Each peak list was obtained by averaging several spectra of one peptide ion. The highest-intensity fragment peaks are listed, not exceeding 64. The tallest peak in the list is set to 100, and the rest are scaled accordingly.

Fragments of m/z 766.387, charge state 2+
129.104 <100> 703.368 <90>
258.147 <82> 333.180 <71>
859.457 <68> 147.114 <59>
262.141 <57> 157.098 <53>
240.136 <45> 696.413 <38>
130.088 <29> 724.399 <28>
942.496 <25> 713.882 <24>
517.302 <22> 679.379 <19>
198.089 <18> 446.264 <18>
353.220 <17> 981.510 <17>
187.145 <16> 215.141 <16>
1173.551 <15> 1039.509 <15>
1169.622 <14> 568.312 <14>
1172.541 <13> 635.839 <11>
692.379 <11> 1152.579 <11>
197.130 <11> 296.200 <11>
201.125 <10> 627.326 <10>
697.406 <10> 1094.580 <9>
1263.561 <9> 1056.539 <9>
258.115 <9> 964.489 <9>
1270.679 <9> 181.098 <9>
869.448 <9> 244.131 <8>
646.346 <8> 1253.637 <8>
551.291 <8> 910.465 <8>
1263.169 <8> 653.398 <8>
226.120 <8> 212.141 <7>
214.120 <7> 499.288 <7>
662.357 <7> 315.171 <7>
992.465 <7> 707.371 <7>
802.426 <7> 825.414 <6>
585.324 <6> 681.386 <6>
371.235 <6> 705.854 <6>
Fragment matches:
129.104: y1-H2O
703.368: y7
333.180: y3
859.457: y9
147.114: y1
262.141: y2
130.088: y1-NH3
517.302: y5
446.264: y4
258.115: GEA internal
244.131: y2-H2O
646.346: y6
214.120: GVG internal
499.288: y5-H2O
315.171: y3-H2O
Rank 1: [Succinyl]-ITLNMGVGEAIADK, probability 99%
PTMs: succinylation on the N-terminus; Backbone bonds with an ion: 8 of 13; Species: Escherichia coli; Order not shown by the fragments: I1-M5, G6-V7

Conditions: Organism: Escherichia coli. Method used for fragmentation: HCD.